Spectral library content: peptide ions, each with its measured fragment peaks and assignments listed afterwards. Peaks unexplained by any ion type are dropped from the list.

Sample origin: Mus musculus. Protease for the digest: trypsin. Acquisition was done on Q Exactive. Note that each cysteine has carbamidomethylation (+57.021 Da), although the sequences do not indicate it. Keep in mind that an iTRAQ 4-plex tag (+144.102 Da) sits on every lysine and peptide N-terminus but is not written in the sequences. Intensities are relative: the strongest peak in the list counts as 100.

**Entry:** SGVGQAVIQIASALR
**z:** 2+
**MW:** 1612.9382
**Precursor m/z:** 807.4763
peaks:
145.109 100 = tag ion, 158.092 18 = y1-17, 175.119 71 = y1, 232.140 46 = b1, 289.161 21 = b2, 360.236 49 = a3
388.231 33 = b3, 445.254 32 = b4, 573.311 40 = b5, 644.348 34 = b6, 743.417 32 = b7, 871.539 55 = y8
970.600 39 = y9, 984.565 19 = b9, 1041.637 42 = y10, 1169.699 22 = y11, 1226.717 53 = y12
P(correct): 0.99

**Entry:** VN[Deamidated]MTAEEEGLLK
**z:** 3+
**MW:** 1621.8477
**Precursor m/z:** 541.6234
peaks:
102.055 26 = imm E, 145.109 14 = tag ion, 173.092 3 = internal-TA, 187.072 4 = internal-EG, 201.087 6 = internal-AE, 216.182 4 = a1
231.098 4 = internal-EE-28, 241.082 17 = internal-EE-18, 244.177 10 = b1, 259.092 12 = internal-EE, 291.215 100 = y1, 359.205 29 = b2
404.299 93 = y2, 490.245 20 = b3, 517.383 14 = y3, 573.283 22 = b4-18, 574.405 47 = y4, 591.294 24 = b4
634.336 6 = a5, 644.320 10 = b5-18, 662.331 33 = b5, 685.441 7 = y5-18, 703.447 12 = y5, 763.380 7 = a6
791.374 44 = b6, 814.486 3 = y6-18, 832.490 5 = y6, 892.421 4 = a7, 920.416 26 = b7, 1049.459 5 = b8
1088.472 3 = b9-18, 1106.479 18 = b9
P(correct): 0.99

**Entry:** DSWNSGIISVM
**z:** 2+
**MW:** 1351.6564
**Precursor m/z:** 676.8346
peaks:
104.053 3 = imm M, 145.108 4 = tag ion, 150.058 16 = y1, 159.092 3 = imm W, 159.113 27 = internal-SV-28, 183.113 7 = internal-IS-18
187.108 12 = internal-SV, 201.123 6 = internal-IS, 249.127 10 = y2, 260.137 7 = b1, 347.168 7 = b2, 505.253 10 = a3
515.237 3 = b3-18, 533.248 13 = b3, 619.296 3 = a4, 647.291 24 = b4, 706.327 4 = a5, 716.312 9 = b5-18
734.324 14 = b5, 763.350 3 = a6, 773.334 39 = b6-18, 791.344 100 = b6, 876.434 18 = a7, 886.417 3 = b7-18
887.401 4 = b7-17, 904.429 42 = b7, 1017.514 4 = b8, 1086.533 11 = b9-18
P(correct): 0.99

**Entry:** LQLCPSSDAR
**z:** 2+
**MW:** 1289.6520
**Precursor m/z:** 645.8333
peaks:
145.108 39 = tag ion, 158.092 11 = y1-17, 175.119 48 = y1, 229.130 8 = y2-17, 230.197 10 = a1, 242.150 5 = internal-QL
246.156 100 = y2, 258.193 18 = b1, 358.258 6 = a2, 386.252 33 = b2, 387.151 7 = internal-PSSD, 471.341 6 = a3
499.336 17 = b3, 615.274 10 = y6-17, 631.373 8 = a4, 632.300 32 = y6, 659.365 8 = b4, 792.331 28 = y7
905.415 26 = y8, 1015.465 5 = y9-18, 1016.445 9 = y9-17, 1033.472 31 = y9
P(correct): 0.99